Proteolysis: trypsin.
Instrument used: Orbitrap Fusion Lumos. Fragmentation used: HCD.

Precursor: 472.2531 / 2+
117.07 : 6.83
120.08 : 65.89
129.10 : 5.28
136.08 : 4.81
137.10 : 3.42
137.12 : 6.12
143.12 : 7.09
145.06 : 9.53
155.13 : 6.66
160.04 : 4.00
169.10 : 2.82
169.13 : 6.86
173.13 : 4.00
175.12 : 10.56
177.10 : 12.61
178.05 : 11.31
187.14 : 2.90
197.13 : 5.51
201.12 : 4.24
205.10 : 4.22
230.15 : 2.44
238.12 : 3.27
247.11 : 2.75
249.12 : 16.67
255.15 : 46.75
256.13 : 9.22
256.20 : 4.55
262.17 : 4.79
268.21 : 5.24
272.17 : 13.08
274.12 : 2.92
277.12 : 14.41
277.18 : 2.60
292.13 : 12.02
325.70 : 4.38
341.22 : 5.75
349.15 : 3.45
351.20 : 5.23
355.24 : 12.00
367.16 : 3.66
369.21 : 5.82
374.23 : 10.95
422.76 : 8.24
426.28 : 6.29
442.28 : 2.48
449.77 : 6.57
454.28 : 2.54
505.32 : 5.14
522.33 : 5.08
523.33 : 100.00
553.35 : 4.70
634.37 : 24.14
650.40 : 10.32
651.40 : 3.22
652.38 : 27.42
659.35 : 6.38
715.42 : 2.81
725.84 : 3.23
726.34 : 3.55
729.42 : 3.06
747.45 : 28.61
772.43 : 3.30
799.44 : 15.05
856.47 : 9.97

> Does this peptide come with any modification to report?
Yes. Present: a heavy SILAC label on K9.

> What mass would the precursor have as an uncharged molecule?
It comes to 942.492 Da, via (m/z − 1.00728) × 2.

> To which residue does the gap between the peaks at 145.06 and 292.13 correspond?
gap=147.07; residue=phenylalanine (F); residue mass=147.07

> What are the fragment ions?
y1 155.13, y2 268.21, y3 355.24, y4 426.28, y5 523.33, y5++ 262.17, y6 652.38, y7 799.44, y8 856.47, b2 145.06, b3 292.13, y1-H2O 137.12, y5-H2O 505.32, y6-H2O 634.37, b3-H2O 274.12, a2 117.07, PA internal 169.10, SL-CO internal 173.13, GF-CO internal 177.10, SL internal 201.12, GF internal 205.10, PAS-H2O internal 238.12, FE-CO internal 249.12, PAS internal 256.13, FE internal 277.12, PASL internal 369.21, imm(F) 120.08

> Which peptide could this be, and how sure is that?
SGFEPASLK[Label:13C(6)15N(2)]
Confidence: 0.99
Lower-ranked matches: none in contention

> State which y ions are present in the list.
y1, y2, y3, y4, y5, y6, y7 and y8.